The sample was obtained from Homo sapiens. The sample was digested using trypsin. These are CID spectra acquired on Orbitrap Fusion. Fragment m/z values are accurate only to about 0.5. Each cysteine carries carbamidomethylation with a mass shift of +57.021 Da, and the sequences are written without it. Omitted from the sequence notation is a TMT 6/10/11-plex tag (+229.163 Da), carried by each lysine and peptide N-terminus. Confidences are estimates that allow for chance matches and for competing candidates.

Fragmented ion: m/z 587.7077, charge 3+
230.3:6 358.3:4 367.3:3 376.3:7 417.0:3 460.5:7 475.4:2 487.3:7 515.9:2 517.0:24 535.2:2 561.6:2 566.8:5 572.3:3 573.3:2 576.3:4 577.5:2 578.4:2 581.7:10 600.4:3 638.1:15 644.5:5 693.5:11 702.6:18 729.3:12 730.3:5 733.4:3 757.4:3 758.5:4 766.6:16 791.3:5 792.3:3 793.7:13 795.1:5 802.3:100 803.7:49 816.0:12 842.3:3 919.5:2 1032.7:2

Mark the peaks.
y1	376.3
y2	733.4
y2++	367.3
y3++	417.0
y4++	460.5
y5	1032.7
y5++	517.0
y7++	638.1
y8++	702.6
b2	487.3
b3	600.4
b4	729.3
b8++	693.5
b4 isotope	730.3

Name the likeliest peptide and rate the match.
#1 QELELSVKK - 99%

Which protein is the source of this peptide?
UTP--glucose-1-phosphate uridylyltransferase (UGP2, Q16851), residues 26 to 34.

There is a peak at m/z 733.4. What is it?
What appears at m/z 733.4 is y2, namely the last 2 residues (KK), charge 1+.

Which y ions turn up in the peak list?
y1, y2, y3, y4, y5, y7 and y8.